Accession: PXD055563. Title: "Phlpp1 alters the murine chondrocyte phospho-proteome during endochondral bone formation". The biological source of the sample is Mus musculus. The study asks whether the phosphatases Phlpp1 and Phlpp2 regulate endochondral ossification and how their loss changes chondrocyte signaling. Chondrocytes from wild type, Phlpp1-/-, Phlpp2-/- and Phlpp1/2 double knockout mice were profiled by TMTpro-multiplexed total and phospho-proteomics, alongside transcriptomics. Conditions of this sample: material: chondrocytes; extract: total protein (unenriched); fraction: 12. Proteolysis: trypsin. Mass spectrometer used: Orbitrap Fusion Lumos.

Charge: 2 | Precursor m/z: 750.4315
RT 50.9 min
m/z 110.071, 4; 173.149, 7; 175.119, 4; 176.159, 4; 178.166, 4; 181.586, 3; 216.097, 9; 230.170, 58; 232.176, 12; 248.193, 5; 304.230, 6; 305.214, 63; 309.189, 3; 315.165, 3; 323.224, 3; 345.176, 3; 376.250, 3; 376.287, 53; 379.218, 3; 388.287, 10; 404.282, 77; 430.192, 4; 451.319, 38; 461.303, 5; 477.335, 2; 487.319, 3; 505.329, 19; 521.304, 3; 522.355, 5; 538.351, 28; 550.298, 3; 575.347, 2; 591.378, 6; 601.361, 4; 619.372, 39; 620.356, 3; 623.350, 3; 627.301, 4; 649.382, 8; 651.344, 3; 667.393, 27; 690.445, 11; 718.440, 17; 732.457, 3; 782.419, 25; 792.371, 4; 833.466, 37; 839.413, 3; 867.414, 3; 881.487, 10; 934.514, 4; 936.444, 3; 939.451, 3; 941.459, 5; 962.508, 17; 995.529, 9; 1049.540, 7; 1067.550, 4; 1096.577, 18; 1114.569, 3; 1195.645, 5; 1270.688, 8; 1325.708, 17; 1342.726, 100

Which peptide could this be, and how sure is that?
(tmtpro)-VTNVDESK(tmtpro) - 0.99

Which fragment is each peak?
216.097 (internal TN) | 305.214 (intact tag) | 315.165 (internal TNV) | 376.287 (a1+) | 404.282 (b1+) | 430.192 (internal TNVD) | 451.319 (y1+) | 477.335 (a2+) | 487.319 (b2-H2O+) | 505.329 (b2+) | 538.351 (y2+) | 591.378 (a3+) | 601.361 (b3-H2O+) | 619.372 (b3+) | 649.382 (y3-H2O+) | 667.393 (y3+) | 690.445 (a4+) | 718.440 (b4+) | 782.419 (y4+) | 833.466 (b5+) | 881.487 (y5+) | 934.514 (a6+) | 962.508 (b6+) | 995.529 (y6+) | 1049.540 (b7+) | 1096.577 (y7+)